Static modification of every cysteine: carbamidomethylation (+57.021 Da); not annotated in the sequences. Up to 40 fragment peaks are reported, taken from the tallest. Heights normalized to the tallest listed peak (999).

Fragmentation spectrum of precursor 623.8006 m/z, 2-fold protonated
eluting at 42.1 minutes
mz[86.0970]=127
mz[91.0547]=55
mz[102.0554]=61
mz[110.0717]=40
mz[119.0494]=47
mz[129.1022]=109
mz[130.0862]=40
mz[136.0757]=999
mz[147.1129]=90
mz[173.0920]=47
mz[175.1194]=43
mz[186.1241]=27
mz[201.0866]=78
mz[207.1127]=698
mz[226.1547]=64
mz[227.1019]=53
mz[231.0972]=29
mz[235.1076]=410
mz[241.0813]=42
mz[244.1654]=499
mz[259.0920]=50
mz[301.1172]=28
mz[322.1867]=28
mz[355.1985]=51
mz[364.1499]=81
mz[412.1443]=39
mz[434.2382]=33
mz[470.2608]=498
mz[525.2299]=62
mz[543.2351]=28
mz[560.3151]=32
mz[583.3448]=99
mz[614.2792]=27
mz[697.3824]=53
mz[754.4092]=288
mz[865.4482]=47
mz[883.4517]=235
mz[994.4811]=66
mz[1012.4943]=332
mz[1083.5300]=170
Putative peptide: YAEEGNLPEPK (secure)
Chemical formula: C55H83N13O20; Mass error: -0.9 ppm; Precursor neutral mass: 1245.587 Da
Fragment ions: y(1) at 147.1129; y(2) at 244.1654; y(4) at 470.2608; y(5) at 583.3448; y(6) at 697.3824; y(7) at 754.4092; y(8) at 883.4517; y(9) at 1012.4943; y(10) at 1083.5300; b(2) at 235.1076; b(3) at 364.1499; y(1)-H2O at 129.1022; y(1)-NH3 at 130.0862; y(2)-H2O at 226.1547; y(3)-H2O at 355.1985; y(8)-H2O at 865.4482; y(9)-H2O at 994.4811; a(2) at 207.1127; internal AE-CO at 173.0920; internal AE at 201.0866; internal PE at 227.1019; internal EE-CO at 231.0972; internal EE-H2O at 241.0813; internal EE at 259.0920; immonium L/I at 86.0970; immonium E at 102.0554; immonium Y at 136.0757

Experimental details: The material is from Segatella baroniae B14. Sample conditions: strain: B14; material: cells; medium: M2-B. Protease used: trypsin. Instrument and fragmentation method: Q Exactive HF, HCD.